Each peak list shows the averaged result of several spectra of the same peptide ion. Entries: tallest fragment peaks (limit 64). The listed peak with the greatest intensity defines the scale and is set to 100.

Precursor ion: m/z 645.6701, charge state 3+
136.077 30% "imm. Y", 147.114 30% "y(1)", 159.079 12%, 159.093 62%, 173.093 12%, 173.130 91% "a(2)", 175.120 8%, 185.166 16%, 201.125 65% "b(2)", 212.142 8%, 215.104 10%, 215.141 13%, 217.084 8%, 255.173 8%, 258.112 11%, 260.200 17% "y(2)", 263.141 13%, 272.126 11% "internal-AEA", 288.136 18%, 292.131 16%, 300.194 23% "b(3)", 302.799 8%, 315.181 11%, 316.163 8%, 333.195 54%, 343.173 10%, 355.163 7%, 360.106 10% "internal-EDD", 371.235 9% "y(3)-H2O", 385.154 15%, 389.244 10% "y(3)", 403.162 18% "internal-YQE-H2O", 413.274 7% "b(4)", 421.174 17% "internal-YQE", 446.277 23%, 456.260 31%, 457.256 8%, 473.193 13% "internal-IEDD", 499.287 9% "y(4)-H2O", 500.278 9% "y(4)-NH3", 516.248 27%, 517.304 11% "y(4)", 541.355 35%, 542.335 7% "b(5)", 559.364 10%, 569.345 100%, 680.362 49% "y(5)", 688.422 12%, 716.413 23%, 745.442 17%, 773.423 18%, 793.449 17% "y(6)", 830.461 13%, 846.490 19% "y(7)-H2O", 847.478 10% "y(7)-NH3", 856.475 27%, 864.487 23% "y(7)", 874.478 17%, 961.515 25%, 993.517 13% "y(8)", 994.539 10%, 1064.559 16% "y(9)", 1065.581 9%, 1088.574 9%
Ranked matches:
1) SLVIEDDVAEALYQELK: very strong, 99%
Modified residues: none; Chemical formula: C86H139N19O31; Monoisotopic mass: 1933.9884 Da; Backbone bonds with an ion: 13 of 16; Source protein: Guanosine-inosine kinase (gsk, P0AEW6); Position in protein: 65-81; Species: Escherichia coli

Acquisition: Material from Escherichia coli was analysed. These are HCD spectra.